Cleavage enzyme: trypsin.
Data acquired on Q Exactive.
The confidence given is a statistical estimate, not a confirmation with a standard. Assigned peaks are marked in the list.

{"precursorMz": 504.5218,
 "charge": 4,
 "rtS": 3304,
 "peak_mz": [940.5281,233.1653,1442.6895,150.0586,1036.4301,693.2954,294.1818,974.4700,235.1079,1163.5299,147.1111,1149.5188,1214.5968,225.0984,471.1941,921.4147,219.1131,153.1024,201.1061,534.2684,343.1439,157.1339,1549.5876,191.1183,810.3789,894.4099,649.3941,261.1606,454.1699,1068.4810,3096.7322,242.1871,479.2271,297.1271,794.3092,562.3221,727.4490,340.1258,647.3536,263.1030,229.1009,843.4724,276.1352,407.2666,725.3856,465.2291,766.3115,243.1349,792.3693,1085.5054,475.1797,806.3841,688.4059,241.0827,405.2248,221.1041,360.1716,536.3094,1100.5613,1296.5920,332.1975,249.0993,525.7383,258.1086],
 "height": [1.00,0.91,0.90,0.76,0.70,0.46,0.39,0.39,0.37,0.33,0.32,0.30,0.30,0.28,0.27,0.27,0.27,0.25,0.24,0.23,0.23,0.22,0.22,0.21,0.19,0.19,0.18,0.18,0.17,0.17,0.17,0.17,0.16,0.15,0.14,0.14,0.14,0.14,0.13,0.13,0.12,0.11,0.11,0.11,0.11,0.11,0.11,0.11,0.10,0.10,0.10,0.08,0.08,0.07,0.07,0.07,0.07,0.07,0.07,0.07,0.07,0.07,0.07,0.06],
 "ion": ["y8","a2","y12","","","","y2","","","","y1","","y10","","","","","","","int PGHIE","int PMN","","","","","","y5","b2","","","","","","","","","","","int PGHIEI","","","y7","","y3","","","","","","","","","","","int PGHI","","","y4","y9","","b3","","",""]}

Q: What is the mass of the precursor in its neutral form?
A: 2014.058 Da. Working: subtract the proton mass 1.00728 from the m/z, then multiply by 4.

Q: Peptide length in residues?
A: Peptide length = 17 residues.

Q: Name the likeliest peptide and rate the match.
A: LFALKPMNC(cam)PGHIEIFK
Chance of being right: 99%
Not ruled out: -